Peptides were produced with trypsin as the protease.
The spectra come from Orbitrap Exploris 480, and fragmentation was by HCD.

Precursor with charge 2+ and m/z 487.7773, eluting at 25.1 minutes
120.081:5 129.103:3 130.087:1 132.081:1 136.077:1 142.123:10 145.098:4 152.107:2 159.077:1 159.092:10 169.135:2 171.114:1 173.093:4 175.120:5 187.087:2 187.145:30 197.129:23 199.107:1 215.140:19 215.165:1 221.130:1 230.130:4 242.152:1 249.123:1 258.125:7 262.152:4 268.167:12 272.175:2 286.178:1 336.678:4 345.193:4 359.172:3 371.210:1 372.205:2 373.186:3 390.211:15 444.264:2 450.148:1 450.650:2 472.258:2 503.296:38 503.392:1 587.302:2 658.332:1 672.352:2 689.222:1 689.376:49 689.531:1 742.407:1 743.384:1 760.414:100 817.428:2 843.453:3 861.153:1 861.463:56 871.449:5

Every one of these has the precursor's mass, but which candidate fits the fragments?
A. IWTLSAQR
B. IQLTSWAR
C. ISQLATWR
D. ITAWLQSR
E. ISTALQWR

Best fit: D

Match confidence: high
Ions assigned: 145.098 = internal TA-CO, 159.092 = imm W, 173.093 = internal TA, 175.120 = y1, 187.145 = a2, 197.129 = b2-H2O, 215.140 = b2, 230.130 = internal AW-CO, 242.152 = internal LQ, 258.125 = internal AW, 262.152 = y2, 268.167 = b3-H2O, 286.178 = b3, 336.678 = y5-NH3(2+), 345.193 = y5(2+), 359.172 = internal TAW, 371.210 = internal AWL, 372.205 = y3-H2O, 373.186 = y3-NH3, 390.211 = y3, 444.264 = a4, 472.258 = b4, 503.296 = y4, 672.352 = y5-NH3, 689.376 = y5, 742.407 = y6-H2O, 743.384 = y6-NH3, 760.414 = y6, 843.453 = y7-H2O, 861.463 = y7